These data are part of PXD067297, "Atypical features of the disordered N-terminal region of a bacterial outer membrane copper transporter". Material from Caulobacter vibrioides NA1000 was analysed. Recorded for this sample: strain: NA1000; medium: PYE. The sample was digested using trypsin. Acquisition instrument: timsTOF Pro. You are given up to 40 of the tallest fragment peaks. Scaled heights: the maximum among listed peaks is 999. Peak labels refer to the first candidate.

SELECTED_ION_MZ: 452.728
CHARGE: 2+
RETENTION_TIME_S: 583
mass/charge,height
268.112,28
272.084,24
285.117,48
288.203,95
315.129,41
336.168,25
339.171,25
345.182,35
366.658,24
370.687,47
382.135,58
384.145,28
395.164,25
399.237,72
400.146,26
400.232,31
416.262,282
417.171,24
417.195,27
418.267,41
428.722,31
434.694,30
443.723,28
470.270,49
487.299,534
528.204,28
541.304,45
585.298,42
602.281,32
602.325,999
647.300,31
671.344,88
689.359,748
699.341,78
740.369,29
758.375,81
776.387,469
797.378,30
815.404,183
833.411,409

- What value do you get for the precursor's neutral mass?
  Multiplying (m/z − 1.00728) by 2 gives a neutral mass of 903.441 Da.

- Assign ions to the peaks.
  [(288.203, "y2 +IR"), (416.262, "y3 +Q"), (487.299, "y4 +A"), (602.325, "y5 +D"), (689.359, "y6 +S"), (345.182, "y6++"), (776.387, "y7 +S"), (833.411, "y8 +G"), (399.237, "y3-NH3"), (470.270, "y4-NH3"), (585.298, "y5-NH3"), (671.344, "y6-H2O"), (758.375, "y7-H2O"), (815.404, "y8-H2O"), (285.117, "b4-H2O"), (400.146, "b5-H2O"), (443.723, "precursor-H2O++"), (315.129, "internal-DAQ")]

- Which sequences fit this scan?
  AGSSDAQIR
Probability correct: 99%

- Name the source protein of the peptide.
  Cytochrome c-type biogenesis protein (CCNA_02847, A0A0H3CAV2), residues 74 to 82.

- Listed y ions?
  y2, y3, y4, y5, y6, y7 and y8.

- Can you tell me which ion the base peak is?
  The peak at m/z 602.325 is y5: the last 5 residues (DAQIR), charge 1+.

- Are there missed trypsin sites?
  No missed cleavages.